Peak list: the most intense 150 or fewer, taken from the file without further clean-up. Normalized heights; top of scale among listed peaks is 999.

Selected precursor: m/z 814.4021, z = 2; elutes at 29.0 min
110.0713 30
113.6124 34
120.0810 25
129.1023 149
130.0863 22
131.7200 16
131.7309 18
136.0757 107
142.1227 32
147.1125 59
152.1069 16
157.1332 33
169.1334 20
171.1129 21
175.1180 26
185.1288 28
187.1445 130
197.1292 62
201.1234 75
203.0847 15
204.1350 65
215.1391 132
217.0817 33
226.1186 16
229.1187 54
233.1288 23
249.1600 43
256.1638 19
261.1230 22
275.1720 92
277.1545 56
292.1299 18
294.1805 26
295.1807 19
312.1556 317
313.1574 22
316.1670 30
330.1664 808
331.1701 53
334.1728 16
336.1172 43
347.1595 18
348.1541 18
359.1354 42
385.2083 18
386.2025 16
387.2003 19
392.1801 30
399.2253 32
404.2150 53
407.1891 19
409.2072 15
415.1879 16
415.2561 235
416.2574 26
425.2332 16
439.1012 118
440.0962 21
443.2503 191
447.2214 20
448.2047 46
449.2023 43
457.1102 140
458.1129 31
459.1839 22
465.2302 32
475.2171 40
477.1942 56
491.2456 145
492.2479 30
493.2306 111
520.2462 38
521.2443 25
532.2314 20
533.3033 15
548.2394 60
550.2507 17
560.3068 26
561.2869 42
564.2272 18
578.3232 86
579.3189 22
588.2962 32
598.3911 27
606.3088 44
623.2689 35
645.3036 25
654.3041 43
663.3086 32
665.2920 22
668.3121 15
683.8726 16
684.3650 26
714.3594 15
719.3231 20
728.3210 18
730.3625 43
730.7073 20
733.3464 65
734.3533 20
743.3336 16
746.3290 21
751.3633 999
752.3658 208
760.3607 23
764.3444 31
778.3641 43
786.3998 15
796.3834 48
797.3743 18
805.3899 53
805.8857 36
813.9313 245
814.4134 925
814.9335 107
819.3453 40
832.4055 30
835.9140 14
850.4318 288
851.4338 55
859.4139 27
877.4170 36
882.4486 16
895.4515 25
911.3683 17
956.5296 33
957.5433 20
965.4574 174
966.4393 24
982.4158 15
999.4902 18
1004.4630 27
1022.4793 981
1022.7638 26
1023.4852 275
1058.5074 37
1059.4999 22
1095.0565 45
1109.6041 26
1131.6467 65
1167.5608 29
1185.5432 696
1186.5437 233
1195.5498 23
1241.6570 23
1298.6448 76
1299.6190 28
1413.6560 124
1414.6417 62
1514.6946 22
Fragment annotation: 147.1125: y1 +K; 204.1350: y2 +G; 275.1720: y3 +A; 404.2150: y4 +E; 491.2456: y5 +S; 654.3041: y6 +Y; 751.3633: y7 +P; 850.4318: y8 +V; 965.4574: y9 +D; 1022.4793: y10 +G; 1185.5432: y11 +Y; 1413.6560: y13 +DL; 1514.6946: y14 +T; 215.1391: b2 +LT; 330.1664: b3 +D; 443.2503: b4 +L; 606.3088: b5 +Y; 778.3641: b7 +GD; 129.1023: y1-H2O; 130.0863: y1-NH3; 386.2025: y4-H2O; 733.3464: y7-H2O; 1004.4630: y10-H2O; 197.1292: b2-H2O; 312.1556: b3-H2O; 859.4139: b8-H2O; 187.1445: a2; 415.2561: a4; 578.3232: a5; 805.3899: prec-H2O++; 201.1234: internal-DL-CO; 217.0817: internal-TD; 229.1187: internal-DL; 233.1288: internal-PY-CO; 249.1600: internal-LY-CO; 261.1230: internal-PY; 277.1545: internal-LY; 336.1172: internal-YGD; 348.1541: internal-PYS; 392.1801: internal-DLY; 447.2214: internal-VPYS; 449.2023: internal-DLYG; 475.2171: internal-DVPY; 493.2306: internal-TDLY; 548.2394: internal-PYSEA; 136.0757: imm. Y; 313.1574: b3-H2O isotope; 331.1701: b3 isotope; 416.2574: a4 isotope; 492.2479: y5 isotope; 734.3533: y7-H2O isotope; 752.3658: y7 isotope; 805.8857: prec-H2O++ isotope; 851.4338: y8 isotope; 1023.4852: y10 isotope; 1186.5437: y11 isotope
What it could be:
  LTDLYGDVPYSEAGK (prob. 99%)
Modifications: none
Error: +7.3 ppm
Backbone bonds with an ion: 14 of 14
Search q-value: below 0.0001
Order not shown by the fragments: none

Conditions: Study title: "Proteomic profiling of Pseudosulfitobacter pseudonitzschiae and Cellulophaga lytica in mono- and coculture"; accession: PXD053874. Organisms in this study: Cellulophaga lytica and Pseudosulfitobacter pseudonitzschiae. Conditions of this sample: material: cells from agar colonies; medium: RMAR agar (1.2% agar). Protease for the digest: trypsin. MS2 spectra: HCD, acquired on Orbitrap Exploris 480.